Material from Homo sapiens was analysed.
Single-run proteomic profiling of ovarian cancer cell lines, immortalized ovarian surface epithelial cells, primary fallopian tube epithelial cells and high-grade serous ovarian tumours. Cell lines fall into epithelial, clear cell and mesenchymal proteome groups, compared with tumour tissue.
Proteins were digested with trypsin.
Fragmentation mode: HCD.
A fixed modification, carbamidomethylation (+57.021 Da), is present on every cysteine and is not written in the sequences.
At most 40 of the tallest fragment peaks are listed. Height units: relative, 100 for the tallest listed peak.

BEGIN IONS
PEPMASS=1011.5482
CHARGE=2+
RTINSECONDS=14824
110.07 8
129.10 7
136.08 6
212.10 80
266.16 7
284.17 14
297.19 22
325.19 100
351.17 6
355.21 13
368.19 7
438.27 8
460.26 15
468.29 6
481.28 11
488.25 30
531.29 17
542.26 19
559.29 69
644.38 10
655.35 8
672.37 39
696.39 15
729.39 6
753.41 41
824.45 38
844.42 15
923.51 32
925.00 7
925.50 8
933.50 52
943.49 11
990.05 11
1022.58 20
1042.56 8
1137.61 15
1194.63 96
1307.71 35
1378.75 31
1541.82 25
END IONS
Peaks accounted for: internal-PNI (325.19) | y12 (1194.63) | internal-PN (212.10) | internal-PNIYA (559.29) | y18++ (933.50) | y7 (753.41) | internal-PNIYAI (672.37) | y8 (824.45) | y13 (1307.71) | y9 (923.51) | y14 (1378.75) | internal-PNIY (488.25) | y15 (1541.82) | y10 (1022.58) | y6 (696.39) | y11 (1137.61) | y2 (284.17) | y3 (355.21) | b4 (481.28) | y18-NH3++ M+1 (925.50) | Imm-H (110.07) | b3 (368.19) | y2-H2O (266.16) | a1 (129.10) | y18-NH3++ (925.00) | Imm-Y (136.08) | b3-NH3 (351.17) | y4 (468.29)
Best hit: (carb)-IPNIYAIGDVVAGPMLAHK
Estimated probability: 99%
Theoretical neutral mass: 2021.0768 Da
Error: +2.5 ppm
Intensity explained: 85%
Backbone bonds with an ion: 15 of 18
Species: Homo sapiens
Measured neutral mass: 2021.082 Da
Residues the ladder does not order: P2-N3, P14-M15, H18-K19